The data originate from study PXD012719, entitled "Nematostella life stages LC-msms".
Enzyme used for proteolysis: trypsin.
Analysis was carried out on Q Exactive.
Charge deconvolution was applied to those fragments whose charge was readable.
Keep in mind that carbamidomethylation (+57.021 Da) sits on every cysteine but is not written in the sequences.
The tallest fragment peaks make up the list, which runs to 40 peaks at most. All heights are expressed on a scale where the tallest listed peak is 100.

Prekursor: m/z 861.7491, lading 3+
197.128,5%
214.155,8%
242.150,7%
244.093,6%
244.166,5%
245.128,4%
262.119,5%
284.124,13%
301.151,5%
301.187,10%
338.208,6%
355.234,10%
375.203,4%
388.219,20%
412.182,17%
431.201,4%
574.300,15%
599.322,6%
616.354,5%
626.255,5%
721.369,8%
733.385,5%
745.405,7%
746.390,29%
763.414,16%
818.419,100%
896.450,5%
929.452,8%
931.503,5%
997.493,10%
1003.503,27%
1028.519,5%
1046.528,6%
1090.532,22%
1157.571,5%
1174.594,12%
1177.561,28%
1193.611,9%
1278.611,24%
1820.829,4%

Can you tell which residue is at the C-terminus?
Lysine, written K.

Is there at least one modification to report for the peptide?
No, none.

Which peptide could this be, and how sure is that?
QLLFNFPADQMTSSGQPFWSGPK
Estimated confidence: high, 99%

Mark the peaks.
244.17 -> y2; 301.19 -> y3; 388.22 -> y4; 574.30 -> y5; 721.37 -> y6; 818.42 -> y7; 1003.50 -> y9; 1090.53 -> y10; 1177.56 -> y11; 1278.61 -> y12; 1820.83 -> y17; 242.15 -> b2; 355.23 -> b3; 763.41 -> b6; 931.50 -> b8; 1046.53 -> b9; 1174.59 -> b10; 929.45 -> y8-NH3; 338.21 -> b3-NH3; 599.32 -> b5-NH3; 745.41 -> b6-H2O; 746.39 -> b6-NH3; 1028.52 -> b9-H2O; 1157.57 -> b10-NH3; 214.16 -> a2; 244.09 -> DQ internal; 245.13 -> FP internal; 262.12 -> FN internal; 284.12 -> PAD internal; 375.20 -> LFN internal; 412.18 -> PADQ internal

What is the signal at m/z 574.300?
Assignment for m/z 574.300: y5, i.e. the last 5 residues (WSGPK), charge 1+.

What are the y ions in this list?
y2, y3, y4, y5, y6, y7, y9, y10, y11, y12 and y17.